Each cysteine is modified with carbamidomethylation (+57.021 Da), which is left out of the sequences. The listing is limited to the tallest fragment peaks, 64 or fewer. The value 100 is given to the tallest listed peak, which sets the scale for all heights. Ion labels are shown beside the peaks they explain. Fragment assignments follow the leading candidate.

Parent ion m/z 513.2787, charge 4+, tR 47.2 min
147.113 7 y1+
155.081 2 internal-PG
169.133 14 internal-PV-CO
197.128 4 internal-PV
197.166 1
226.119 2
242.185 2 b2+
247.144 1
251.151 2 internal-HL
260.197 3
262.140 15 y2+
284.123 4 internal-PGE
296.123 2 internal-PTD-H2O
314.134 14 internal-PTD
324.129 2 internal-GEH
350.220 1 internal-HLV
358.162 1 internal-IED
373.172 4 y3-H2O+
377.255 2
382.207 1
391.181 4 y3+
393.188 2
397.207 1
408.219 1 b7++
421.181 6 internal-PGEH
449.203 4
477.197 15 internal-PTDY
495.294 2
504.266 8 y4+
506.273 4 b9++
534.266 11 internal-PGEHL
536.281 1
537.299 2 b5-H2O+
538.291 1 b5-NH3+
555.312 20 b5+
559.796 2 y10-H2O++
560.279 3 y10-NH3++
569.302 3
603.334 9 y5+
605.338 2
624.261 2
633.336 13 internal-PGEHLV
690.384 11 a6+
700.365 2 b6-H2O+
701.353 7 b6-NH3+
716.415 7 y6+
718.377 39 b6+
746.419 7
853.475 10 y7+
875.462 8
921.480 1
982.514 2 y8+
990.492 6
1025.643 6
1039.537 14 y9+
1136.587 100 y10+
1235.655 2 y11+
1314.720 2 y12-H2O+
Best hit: KIPTDYPVPGEHLVIEDK
Probability correct: 99%
Lower-ranked matches: n/a
Mods: none | Elemental formula: C94H148N22O29 | Calculated mass: 2049.0783 Da | Precursor error: +3.6 ppm | Explained intensity: 87% | Bond coverage: 14 of 17 | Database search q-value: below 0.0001 | Protein's organism: Sordaria macrospora | Measured neutral mass: 2049.086 Da | Order not shown by the fragments: K1-I2, P3-D5

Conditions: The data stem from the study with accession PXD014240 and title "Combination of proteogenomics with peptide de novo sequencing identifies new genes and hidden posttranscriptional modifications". The sample under study is from Sordaria macrospora. Recorded for this sample: strain: R19027 (wild type); genotype: wild type; genome: PRJNA391581; material: mycelium; time: 7 days; medium: BMM liquid medium; method: trypsin digestion, pH 8. Digestion protease: trypsin.